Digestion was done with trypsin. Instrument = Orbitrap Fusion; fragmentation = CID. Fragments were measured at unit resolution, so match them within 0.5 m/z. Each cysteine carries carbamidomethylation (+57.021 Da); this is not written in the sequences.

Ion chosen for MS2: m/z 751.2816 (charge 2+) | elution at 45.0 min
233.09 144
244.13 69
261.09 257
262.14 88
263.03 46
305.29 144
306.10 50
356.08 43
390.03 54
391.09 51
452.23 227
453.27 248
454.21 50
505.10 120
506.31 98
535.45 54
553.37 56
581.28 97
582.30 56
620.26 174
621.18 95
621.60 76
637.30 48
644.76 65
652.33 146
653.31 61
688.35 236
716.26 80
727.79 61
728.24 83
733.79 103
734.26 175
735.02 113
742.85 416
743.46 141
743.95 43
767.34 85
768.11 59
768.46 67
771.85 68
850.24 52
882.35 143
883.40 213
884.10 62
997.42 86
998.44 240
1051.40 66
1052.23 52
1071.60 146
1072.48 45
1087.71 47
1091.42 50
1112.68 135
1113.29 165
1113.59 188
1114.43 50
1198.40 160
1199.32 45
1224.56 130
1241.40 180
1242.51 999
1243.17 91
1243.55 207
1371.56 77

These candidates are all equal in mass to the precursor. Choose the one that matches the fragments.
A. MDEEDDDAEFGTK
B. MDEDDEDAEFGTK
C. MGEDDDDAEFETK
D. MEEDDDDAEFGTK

The answer is D, MEEDDDDAEFGTK. Matches (b and y ions) = 11 for A, 8 for B, 2 for C and 16 for D.

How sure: 0.99
Ions assigned: a2 233.09, b2 261.09, y3 305.29, b3 390.03, y4 452.23, b4 505.10, y5 581.28, b5 620.26, y6 652.33, y6 13C 653.31, y7 767.34, b7 850.24, y8 882.35, y9 997.42, y11 1241.40